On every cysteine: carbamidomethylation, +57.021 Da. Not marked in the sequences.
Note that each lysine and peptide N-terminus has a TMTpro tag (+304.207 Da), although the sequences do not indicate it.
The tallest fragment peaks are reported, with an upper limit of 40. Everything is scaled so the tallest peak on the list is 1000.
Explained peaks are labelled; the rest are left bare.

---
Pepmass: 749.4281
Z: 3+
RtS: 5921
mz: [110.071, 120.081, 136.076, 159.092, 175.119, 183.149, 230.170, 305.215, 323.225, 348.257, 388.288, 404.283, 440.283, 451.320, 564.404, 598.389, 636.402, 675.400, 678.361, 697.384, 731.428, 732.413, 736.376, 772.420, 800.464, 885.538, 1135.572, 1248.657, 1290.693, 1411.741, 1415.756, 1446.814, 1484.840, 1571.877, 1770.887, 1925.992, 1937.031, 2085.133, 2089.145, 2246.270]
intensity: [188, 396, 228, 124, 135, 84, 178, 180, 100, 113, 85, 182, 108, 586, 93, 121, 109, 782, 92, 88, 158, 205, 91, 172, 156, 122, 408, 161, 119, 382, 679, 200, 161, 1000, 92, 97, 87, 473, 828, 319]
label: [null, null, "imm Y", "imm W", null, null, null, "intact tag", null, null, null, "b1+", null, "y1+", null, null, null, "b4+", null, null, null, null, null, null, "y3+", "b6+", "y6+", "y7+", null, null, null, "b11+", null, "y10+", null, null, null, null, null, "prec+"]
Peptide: VGVDPLIIPTDYWK with a sodium ion in place of a proton (+21.982 Da) (unlocalised)
Probability correct: 90%
Organism: Rattus norvegicus
Measured neutral mass: 2245.262 Da

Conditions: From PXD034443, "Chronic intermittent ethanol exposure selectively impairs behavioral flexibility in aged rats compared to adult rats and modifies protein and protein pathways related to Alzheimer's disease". The sample was taken from Rattus norvegicus. The enzyme used for digestion was trypsin. MS instrument: Q Exactive HF.